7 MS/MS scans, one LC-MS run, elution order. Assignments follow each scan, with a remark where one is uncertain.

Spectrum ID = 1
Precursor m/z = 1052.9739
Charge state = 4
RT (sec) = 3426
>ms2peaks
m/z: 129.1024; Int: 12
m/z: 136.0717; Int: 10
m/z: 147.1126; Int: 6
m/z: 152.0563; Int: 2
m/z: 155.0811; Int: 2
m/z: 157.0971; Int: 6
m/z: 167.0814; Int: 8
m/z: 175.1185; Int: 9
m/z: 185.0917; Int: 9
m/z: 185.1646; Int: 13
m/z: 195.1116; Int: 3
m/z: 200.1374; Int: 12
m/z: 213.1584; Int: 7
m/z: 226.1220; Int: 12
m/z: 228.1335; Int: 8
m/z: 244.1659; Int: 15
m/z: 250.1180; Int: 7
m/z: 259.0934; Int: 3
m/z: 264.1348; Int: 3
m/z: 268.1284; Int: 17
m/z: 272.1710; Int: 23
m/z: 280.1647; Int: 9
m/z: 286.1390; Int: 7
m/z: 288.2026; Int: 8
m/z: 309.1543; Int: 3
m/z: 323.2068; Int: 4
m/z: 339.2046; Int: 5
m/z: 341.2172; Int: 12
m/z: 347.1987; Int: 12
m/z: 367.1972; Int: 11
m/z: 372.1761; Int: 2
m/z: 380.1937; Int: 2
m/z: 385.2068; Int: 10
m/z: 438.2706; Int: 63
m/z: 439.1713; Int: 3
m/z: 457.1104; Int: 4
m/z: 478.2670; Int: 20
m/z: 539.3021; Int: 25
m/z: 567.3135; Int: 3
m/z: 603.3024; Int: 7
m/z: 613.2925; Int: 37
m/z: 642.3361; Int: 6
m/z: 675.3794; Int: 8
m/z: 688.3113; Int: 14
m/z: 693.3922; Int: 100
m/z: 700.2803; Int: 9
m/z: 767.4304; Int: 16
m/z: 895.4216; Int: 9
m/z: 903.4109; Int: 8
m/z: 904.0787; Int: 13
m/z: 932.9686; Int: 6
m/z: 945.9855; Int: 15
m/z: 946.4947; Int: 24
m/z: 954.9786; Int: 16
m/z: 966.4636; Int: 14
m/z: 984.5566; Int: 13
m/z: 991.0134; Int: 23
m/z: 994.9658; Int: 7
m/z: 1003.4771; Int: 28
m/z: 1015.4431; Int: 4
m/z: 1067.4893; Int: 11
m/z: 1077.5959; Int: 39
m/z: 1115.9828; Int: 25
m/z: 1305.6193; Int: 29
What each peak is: 147.1126 -> y1 | 244.1659 -> y2 | 341.2172 -> y3 | 438.2706 -> y4 | 693.3922 -> y7 | 347.1987 -> y7²⁺ | 1077.5959 -> y11 | 539.3021 -> y11²⁺ | 213.1584 -> b2 | 129.1024 -> y1-H2O | 323.2068 -> y3-H2O | 675.3794 -> y7-H2O | 185.1646 -> a2 | 268.1284 -> int(PST-H2O) | 286.1390 -> int(PST) | 380.1937 -> int(PGPQ) | 385.2068 -> int(PSTV)
Proposed sequence: VLPS[Phospho]ISLS[Phospho]PGPQPPKS[Phospho]PGPHSEEEDEAEPSTVPGTPPPK [0.15] or VLPSIS[Phospho]LS[Phospho]PGPQPPKS[Phospho]PGPHSEEEDEAEPSTVPGTPPPK [0.15] or VLPSISLS[Phospho]PGPQPPKS[Phospho]PGPHS[Phospho]EEEDEAEPSTVPGTPPPK [0.05]

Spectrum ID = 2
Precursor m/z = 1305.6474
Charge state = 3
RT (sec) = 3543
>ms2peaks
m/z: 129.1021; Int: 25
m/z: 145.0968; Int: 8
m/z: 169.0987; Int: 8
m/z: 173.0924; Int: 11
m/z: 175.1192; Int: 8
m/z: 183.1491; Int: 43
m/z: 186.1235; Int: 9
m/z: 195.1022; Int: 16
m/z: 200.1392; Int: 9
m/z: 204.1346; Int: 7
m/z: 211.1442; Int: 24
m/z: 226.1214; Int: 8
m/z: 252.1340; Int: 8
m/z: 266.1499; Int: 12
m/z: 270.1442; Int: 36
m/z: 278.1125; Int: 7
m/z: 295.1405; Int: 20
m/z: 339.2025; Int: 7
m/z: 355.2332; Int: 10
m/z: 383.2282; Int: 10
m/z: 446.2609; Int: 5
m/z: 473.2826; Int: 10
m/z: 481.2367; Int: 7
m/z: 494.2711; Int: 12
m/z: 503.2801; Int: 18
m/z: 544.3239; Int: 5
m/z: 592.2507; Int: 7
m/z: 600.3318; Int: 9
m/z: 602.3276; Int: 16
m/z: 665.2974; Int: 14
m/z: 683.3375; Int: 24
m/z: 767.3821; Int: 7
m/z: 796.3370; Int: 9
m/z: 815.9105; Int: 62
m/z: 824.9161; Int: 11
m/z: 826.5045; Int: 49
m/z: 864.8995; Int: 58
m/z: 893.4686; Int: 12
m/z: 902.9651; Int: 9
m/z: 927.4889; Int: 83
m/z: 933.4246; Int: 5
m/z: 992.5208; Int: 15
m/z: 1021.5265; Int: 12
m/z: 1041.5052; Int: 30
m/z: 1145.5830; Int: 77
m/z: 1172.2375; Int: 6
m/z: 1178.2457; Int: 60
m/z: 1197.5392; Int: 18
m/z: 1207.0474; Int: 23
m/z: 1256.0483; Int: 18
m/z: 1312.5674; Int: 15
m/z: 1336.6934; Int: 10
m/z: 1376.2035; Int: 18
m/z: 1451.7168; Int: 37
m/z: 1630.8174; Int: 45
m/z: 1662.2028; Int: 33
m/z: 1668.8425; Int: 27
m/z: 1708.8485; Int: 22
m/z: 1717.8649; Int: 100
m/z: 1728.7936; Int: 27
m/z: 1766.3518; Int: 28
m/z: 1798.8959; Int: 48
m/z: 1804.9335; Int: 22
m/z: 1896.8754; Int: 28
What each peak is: 175.1192 -> y1 | 473.2826 -> y4 | 602.3276 -> y5 | 927.4889 -> y8 | 1728.7936 -> y15 | 864.8995 -> y15²⁺ | 1896.8754 -> y17 | 1041.5052 -> y19²⁺ | 173.0924 -> b2 | 270.1442 -> b3 | 383.2282 -> b4 | 767.3821 -> y14-H3PO4²⁺ | 1630.8174 -> y15-H3PO4 | 815.9105 -> y15-H3PO4²⁺ | 1798.8959 -> y17-H3PO4 | 992.5208 -> y19-H3PO4²⁺ | 1717.8649 -> y33-H3PO4²⁺ | 252.1340 -> b3-H2O | 1145.5830 -> b12-NH3 | 145.0968 -> a2 | 355.2332 -> a4 | 169.0987 -> int(AP) | 183.1491 -> int(PL-CO) | 186.1235 -> int(GK) | 211.1442 -> int(PL) | 266.1499 -> int(PPA) | 339.2025 -> int(PLQ) | 481.2367 -> int(PPASQ)
Proposed sequence: TAPLPPASQTTPLQMALN[Deamidated]GKPAPPPQS[Phospho]QSPEVEQLGR [0.65] or TAPLPPASQTTPLQMALNGKPAPPPQSQS[Phospho]PEVEQLGR via the M+1 peak [0.10] or TAPLPPASQ[Deamidated]TTPLQMALNGKPAPPPQS[Phospho]QSPEVEQLGR [0.10]

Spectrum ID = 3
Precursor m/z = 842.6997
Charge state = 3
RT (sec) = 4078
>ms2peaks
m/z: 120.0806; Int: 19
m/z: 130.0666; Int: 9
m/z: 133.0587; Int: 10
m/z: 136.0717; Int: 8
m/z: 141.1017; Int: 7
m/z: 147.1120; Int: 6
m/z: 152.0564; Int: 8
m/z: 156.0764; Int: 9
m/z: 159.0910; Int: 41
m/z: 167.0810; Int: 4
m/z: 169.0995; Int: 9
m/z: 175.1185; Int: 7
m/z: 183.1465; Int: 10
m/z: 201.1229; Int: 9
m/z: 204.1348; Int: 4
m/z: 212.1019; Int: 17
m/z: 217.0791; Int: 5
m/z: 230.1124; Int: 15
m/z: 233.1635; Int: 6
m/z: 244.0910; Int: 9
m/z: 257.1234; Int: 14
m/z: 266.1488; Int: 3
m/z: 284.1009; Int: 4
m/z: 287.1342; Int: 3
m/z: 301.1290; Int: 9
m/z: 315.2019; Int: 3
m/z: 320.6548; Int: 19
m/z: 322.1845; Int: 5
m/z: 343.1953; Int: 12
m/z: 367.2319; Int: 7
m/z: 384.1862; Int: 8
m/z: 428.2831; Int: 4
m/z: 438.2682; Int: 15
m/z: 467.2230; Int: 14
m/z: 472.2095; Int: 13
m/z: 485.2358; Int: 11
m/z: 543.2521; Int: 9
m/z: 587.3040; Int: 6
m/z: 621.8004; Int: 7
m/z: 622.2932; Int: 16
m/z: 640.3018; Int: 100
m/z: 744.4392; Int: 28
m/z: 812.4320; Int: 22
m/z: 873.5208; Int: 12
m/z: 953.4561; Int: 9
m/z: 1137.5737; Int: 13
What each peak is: 156.0764 -> y1 | 257.1234 -> y2 | 472.2095 -> y4 | 543.2521 -> y5 | 640.3018 -> y6 | 320.6548 -> y6²⁺ | 230.1124 -> b3 | 343.1953 -> b4 | 622.2932 -> y6-H2O | 212.1019 -> b3-H2O | 438.2682 -> b5-H2O | 315.2019 -> a4 | 244.0910 -> int(DQ) | 287.1342 -> int(ASQ) | 301.1290 -> int(WN) | 384.1862 -> int(PASQ) | 485.2358 -> int(PASQT) | 120.0806 -> imm F | 159.0910 -> imm W
Proposed sequence: ASALLFS[Phospho]SDEEDQWNIPASQTH [0.50] or ASALLFSS[Phospho]DEEDQWNIPASQTH [0.40]

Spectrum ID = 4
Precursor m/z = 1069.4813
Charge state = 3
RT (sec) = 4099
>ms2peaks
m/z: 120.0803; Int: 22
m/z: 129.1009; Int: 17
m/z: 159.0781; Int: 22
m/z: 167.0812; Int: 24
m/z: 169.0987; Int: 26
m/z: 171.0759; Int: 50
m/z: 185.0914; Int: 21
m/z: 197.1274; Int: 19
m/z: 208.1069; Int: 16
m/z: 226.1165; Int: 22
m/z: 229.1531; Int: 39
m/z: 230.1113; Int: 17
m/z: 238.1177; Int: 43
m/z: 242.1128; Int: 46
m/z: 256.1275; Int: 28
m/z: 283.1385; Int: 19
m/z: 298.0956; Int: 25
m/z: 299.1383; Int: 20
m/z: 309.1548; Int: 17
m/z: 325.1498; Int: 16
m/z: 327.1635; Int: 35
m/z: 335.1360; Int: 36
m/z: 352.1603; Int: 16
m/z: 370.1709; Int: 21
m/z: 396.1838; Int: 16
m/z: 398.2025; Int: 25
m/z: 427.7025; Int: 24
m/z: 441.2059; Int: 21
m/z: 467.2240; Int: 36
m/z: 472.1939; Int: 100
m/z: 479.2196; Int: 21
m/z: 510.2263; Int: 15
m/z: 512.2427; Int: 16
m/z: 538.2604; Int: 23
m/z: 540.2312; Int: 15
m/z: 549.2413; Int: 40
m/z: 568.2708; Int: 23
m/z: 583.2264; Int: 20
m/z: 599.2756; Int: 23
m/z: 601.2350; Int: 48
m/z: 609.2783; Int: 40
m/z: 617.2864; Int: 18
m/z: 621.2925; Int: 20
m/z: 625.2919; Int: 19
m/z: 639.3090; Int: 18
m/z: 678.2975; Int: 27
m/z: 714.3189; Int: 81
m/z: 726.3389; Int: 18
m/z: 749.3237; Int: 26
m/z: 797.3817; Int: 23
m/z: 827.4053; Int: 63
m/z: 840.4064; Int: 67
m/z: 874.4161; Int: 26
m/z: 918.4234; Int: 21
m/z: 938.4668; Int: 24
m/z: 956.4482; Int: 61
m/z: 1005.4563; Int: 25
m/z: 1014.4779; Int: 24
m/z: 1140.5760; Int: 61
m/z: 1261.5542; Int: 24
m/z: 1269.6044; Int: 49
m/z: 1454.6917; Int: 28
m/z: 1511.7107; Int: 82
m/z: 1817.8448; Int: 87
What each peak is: 335.1360 -> y3 | 472.1939 -> y4 | 601.2350 -> y5 | 714.3189 -> y6 | 827.4053 -> y7 | 956.4482 -> y8 | 1140.5760 -> y10 | 1269.6044 -> y11 | 1454.6917 -> y14 | 1511.7107 -> y15 | 840.4064 -> y17²⁺ | 583.2264 -> y5-H2O | 918.4234 -> y19-H2O²⁺ | 171.0759 -> b2-H3PO4 | 242.1128 -> b3-H3PO4 | 568.2708 -> b7-H3PO4 | 639.3090 -> b8-H3PO4 | 726.3389 -> b9-H3PO4 | 797.3817 -> b10-H3PO4 | 167.0812 -> int(PS-H2O) | 185.0914 -> int(PS) | 226.1165 -> int(PAG) | 230.1113 -> int(SAA) | 238.1177 -> int(APS-H2O) | 256.1275 -> int(APS) | 283.1385 -> int(PAGG) | 298.0956 -> int(HC[Carbamidomethyl]) | 327.1635 -> int(APSA) | 398.2025 -> int(PSAAA)
Proposed sequence: S[Phospho]TAPSAAASASASAAASSPAGGGAEALELLEHC[Carbamidomethyl]GV [0.55] or ST[Phospho]APSAAASASASAAASSPAGGGAEALELLEHC[Carbamidomethyl]GV [0.20] or STAPS[Phospho]AAASASASAAASSPAGGGAEALELLEHC[Carbamidomethyl]GV [0.10]

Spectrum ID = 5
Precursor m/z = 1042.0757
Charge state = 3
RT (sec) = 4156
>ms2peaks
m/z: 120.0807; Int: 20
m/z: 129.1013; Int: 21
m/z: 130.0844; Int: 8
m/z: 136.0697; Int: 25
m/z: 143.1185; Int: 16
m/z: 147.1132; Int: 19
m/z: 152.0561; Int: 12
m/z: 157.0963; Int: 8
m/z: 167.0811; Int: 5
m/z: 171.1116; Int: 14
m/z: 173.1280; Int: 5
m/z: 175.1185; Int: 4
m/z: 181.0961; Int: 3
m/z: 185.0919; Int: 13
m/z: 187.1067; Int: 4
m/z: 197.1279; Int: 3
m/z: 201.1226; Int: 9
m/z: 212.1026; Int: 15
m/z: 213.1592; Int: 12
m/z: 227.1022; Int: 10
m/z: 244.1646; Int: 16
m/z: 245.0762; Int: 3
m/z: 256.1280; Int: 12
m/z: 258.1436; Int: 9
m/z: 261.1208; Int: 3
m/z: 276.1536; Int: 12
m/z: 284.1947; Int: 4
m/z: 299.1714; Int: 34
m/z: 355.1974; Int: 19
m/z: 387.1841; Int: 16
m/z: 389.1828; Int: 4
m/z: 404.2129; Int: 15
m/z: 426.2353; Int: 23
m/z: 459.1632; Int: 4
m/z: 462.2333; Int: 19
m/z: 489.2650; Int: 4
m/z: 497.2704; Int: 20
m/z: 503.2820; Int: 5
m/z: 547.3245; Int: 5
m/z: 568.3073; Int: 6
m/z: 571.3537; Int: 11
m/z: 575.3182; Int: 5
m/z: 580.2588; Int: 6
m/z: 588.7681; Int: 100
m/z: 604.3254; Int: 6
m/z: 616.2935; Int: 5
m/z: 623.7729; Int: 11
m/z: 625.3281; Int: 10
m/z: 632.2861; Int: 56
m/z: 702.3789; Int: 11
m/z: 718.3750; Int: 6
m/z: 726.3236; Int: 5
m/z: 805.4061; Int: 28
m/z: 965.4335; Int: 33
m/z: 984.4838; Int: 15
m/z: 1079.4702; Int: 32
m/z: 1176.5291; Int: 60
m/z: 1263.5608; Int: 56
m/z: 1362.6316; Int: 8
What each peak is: 147.1132 -> y1 | 276.1536 -> y2 | 404.2129 -> y3 | 503.2820 -> y4 | 604.3254 -> y5 | 718.3750 -> y6 | 805.4061 -> y7 | 965.4335 -> y8 | 1079.4702 -> y9 | 1176.5291 -> y10 | 588.7681 -> y10²⁺ | 1263.5608 -> y11 | 632.2861 -> y11²⁺ | 1362.6316 -> y12 | 171.1116 -> b2 | 299.1714 -> b3 | 462.2333 -> b4 | 575.3182 -> b5 | 129.1013 -> y1-H2O | 130.0844 -> y1-NH3 | 258.1436 -> y2-H2O | 387.1841 -> y3-NH3 | 580.2588 -> y10-NH3²⁺ | 623.7729 -> y11-NH3²⁺ | 143.1185 -> a2 | 547.3245 -> a5 | 157.0963 -> int(SP-CO) | 167.0811 -> int(SP-H2O) | 173.1280 -> int(TV-CO) | 185.0919 -> int(SP) | 187.1067 -> int(VS) | 201.1226 -> int(TV) | 212.1026 -> int(PN) | 245.0762 -> int(ED) | 459.1632 -> int(SPNC[Carbamidomethyl])
Proposed sequence: GIQYIDLS[Phospho]S[Phospho]DS[Phospho]EDVVSPNC[Carbamidomethyl]SNTVQEK [0.90]

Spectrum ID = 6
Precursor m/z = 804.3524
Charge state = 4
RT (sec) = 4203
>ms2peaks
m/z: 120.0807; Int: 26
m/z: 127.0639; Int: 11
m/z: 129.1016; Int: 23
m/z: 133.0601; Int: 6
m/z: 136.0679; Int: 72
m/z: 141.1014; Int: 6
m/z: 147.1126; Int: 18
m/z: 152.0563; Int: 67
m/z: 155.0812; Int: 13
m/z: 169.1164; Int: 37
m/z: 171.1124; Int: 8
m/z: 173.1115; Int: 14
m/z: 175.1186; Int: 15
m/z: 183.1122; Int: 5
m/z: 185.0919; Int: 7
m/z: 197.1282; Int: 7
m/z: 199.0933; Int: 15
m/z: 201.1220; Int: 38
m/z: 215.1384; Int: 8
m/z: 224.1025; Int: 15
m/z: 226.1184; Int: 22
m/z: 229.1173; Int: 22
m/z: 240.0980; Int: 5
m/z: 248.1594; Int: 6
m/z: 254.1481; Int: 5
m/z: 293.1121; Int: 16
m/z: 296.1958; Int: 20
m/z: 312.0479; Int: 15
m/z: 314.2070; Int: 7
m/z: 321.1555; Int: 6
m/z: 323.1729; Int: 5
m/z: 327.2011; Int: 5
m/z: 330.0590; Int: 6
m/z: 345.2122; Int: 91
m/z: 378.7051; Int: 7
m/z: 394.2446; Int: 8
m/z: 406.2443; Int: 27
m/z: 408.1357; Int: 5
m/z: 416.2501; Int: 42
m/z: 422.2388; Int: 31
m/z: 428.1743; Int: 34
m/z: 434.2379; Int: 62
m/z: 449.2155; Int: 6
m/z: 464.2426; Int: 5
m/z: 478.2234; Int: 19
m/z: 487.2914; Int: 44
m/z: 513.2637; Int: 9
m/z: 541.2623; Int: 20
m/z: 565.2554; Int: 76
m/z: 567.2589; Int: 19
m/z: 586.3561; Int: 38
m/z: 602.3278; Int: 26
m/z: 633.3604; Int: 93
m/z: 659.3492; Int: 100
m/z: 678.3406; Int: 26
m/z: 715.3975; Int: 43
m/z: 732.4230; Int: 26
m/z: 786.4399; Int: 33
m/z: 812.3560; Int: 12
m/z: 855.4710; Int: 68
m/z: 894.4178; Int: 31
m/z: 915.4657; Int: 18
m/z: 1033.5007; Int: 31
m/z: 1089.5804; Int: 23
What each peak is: 147.1126 -> y1 | 248.1594 -> y2 | 345.2122 -> y3 | 173.1115 -> y3²⁺ | 416.2501 -> y4 | 487.2914 -> y5 | 586.3561 -> y6 | 715.3975 -> y7 | 786.4399 -> y8 | 915.4657 -> y9 | 129.1016 -> y1-H2O | 327.2011 -> y3-H2O | 812.3560 -> y15-H3PO4²⁺ | 224.1025 -> b3-H3PO4 | 321.1555 -> b4-H3PO4 | 434.2379 -> b5-H3PO4 | 602.3278 -> b7-H3PO4 | 659.3492 -> b8-H3PO4 | 855.4710 -> b10-H3PO4 | 226.1184 -> int(PAG) | 254.1481 -> int(GPV) | 323.1729 -> int(PAGP) | 422.2388 -> int(PAGPV) | 428.1743 -> int(PSQD) | 541.2623 -> int(PSQDI)
Proposed sequence: GS[Phospho]PPLPAGPVPSQDITLS[Phospho]S[Phospho]EEEAEVAAPTK [0.35] or GS[Phospho]PPLPAGPVPSQDIT[Phospho]LSS[Phospho]EEEAEVAAPTK [0.15] or GS[Phospho]PPLPAGPVPSQDIT[Phospho]LS[Phospho]SEEEAEVAAPTK [0.15] or GS[Phospho]PPLPAGPVPS[Phospho]QDITLS[Phospho]SEEEAEVAAPTK [0.15]

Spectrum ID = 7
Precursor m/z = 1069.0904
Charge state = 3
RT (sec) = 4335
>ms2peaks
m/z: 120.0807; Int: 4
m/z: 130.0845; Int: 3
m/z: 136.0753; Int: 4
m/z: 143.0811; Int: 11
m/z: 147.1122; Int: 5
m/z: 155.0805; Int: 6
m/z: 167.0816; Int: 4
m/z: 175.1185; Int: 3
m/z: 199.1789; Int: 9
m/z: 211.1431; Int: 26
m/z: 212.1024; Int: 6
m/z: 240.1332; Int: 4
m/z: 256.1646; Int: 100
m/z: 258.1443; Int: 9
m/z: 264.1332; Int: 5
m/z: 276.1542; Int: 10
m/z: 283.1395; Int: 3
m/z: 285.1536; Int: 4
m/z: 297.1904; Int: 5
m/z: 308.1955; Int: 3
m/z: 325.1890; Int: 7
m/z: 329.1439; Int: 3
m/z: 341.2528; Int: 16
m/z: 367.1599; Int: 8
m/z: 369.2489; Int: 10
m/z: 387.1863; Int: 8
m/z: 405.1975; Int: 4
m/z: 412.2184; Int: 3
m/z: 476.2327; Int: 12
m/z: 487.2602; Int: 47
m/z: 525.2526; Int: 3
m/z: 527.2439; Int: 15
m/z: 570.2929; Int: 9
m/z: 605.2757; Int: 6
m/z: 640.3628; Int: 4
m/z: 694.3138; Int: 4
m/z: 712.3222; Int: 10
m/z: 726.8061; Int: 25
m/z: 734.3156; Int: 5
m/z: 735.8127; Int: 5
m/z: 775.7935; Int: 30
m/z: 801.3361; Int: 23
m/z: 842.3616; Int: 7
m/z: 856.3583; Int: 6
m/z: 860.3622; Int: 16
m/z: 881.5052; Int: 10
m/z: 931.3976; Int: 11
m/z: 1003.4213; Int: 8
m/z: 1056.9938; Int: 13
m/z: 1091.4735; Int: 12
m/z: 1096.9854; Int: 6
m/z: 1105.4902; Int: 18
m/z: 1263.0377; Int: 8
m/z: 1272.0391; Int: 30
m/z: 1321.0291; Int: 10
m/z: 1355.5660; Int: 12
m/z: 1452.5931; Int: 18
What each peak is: 147.1122 -> y1 | 276.1542 -> y2 | 405.1975 -> y3 | 476.2327 -> y4 | 605.2757 -> y5 | 734.3156 -> y6 | 143.0811 -> b2 | 256.1646 -> b3 | 369.2489 -> b4 | 130.0845 -> y1-NH3 | 258.1443 -> y2-H2O | 387.1863 -> y3-H2O | 860.3622 -> y8-H3PO4 | 931.3976 -> y9-H3PO4 | 775.7935 -> y14-H3PO4²⁺ | 341.2528 -> a4 | 212.1024 -> int(PGG) | 412.2184 -> int(PGGLS) | 527.2439 -> int(PGGLSD) | 120.0807 -> imm F | 136.0753 -> imm Y
Proposed sequence: AALIPGGLSDGQFYS[Phospho]PPES[Phospho]EAGS[Phospho]EEAEEK [0.30] or AALIPGGLS[Phospho]DGQFYS[Phospho]PPESEAGS[Phospho]EEAEEK [0.30] or AALIPGGLSDGQFY[Phospho]S[Phospho]PPESEAGS[Phospho]EEAEEK [0.10] or AALIPGGLS[Phospho]DGQFYSPPES[Phospho]EAGS[Phospho]EEAEEK [0.10]

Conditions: The sample is from Homo sapiens. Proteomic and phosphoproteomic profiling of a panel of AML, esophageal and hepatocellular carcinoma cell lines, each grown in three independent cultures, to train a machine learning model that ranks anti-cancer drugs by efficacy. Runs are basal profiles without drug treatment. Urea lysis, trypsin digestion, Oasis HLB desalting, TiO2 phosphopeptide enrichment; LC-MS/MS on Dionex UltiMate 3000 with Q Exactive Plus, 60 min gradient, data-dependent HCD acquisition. Sample conditions: material: cancer cell line. The proteins had been digested by trypsin. The instrument used was Q Exactive Plus.